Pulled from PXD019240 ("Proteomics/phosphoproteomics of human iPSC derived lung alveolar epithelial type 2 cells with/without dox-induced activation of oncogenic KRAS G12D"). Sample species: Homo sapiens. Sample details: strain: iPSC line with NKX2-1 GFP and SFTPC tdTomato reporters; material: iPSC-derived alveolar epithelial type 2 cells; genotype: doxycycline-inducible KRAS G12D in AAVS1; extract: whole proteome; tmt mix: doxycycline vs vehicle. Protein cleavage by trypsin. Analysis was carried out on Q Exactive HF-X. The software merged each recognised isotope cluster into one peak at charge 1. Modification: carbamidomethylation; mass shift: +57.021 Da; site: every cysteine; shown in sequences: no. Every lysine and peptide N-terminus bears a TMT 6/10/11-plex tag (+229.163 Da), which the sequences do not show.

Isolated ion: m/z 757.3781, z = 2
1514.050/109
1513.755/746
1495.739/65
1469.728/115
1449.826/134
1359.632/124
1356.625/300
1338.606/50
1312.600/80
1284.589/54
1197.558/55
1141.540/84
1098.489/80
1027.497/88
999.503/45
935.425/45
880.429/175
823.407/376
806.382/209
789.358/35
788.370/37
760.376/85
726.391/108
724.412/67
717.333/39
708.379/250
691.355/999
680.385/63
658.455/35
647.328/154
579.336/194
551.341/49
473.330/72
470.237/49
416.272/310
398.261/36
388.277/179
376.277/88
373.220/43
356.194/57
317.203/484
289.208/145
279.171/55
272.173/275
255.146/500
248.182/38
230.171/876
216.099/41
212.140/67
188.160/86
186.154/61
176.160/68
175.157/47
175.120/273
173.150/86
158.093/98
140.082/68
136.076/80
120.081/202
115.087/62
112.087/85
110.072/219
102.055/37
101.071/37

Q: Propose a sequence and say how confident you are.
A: SVYEN[+0.9840]GFNTPR - 99%

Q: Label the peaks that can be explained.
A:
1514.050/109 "unassigned"
1513.755/746 "parent"
1495.739/65 "unassigned"
1469.728/115 "unassigned"
1449.826/134 "unassigned"
1359.632/124 "unassigned"
1356.625/300 "unassigned"
1338.606/50 "unassigned"
1312.600/80 "unassigned"
1284.589/54 "unassigned"
1197.558/55 "y10"
1141.540/84 "b8"
1098.489/80 "y9"
1027.497/88 "b7"
999.503/45 "a7"
935.425/45 "y8"
880.429/175 "b6"
823.407/376 "b5"
806.382/209 "y7"
789.358/35 "y7-NH3"
788.370/37 "y7-H2O"
760.376/85 "unassigned"
726.391/108 "unassigned"
724.412/67 "unassigned"
717.333/39 "unassigned"
708.379/250 "b4"
691.355/999 "y6"
680.385/63 "a4"
658.455/35 "unassigned"
647.328/154 "unassigned"
579.336/194 "b3"
551.341/49 "a3"
473.330/72 "unassigned"
470.237/49 "y4-NH3"
416.272/310 "b2"
398.261/36 "b2-H2O"
388.277/179 "a2"
376.277/88 "unassigned"
373.220/43 "y3"
356.194/57 "y3-NH3"
317.203/484 "b1"
289.208/145 "a1"
279.171/55 "unassigned"
272.173/275 "y2"
255.146/500 "y2-NH3"
248.182/38 "unassigned"
230.171/876 "cleaved tag"
216.099/41 "NT internal"
212.140/67 "unassigned"
188.160/86 "unassigned"
186.154/61 "unassigned"
176.160/68 "unassigned"
175.157/47 "unassigned"
175.120/273 "y1"
173.150/86 "unassigned"
158.093/98 "y1-NH3"
140.082/68 "unassigned"
136.076/80 "immonium Y"
120.081/202 "immonium F"
115.087/62 "unassigned"
112.087/85 "immonium R-NH3"
110.072/219 "unassigned"
102.055/37 "immonium E"
101.071/37 "unassigned"